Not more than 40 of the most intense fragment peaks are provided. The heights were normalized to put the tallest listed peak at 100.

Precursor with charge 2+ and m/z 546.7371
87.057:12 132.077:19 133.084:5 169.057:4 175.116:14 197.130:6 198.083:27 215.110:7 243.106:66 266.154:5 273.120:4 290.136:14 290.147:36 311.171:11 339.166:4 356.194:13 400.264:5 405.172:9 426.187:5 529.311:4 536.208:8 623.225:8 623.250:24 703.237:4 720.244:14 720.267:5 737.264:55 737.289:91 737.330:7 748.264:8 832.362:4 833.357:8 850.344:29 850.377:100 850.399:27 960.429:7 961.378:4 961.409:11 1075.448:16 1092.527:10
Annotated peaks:
175.116	y1 +R
290.147	y2 +D
405.172	y3 +D
536.208	y4 +M
623.250	y5 +S
737.289	y6 +N
850.377	y7 +I
243.106	b2 +(+57.02)-GQ
356.194	b3 +I
273.120	y2-NH3
720.267	y6-NH3
832.362	y7-H2O
833.357	y7-NH3
960.429	y8-H2O
961.409	y8-NH3
339.166	b3-NH3
87.057	a1
215.110	a2
Peptide matches:
1) (+57.02)-GQINSMDDR	leaning, 75%
Precursor neutral mass: 1091.460 Da

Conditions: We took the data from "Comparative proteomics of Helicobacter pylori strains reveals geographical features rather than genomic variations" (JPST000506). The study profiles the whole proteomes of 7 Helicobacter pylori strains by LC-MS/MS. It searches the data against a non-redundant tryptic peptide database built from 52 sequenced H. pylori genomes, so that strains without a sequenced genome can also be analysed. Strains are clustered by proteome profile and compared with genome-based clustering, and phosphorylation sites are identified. Recorded for this sample: organism: Helicobacter pylori. Enzyme: trypsin.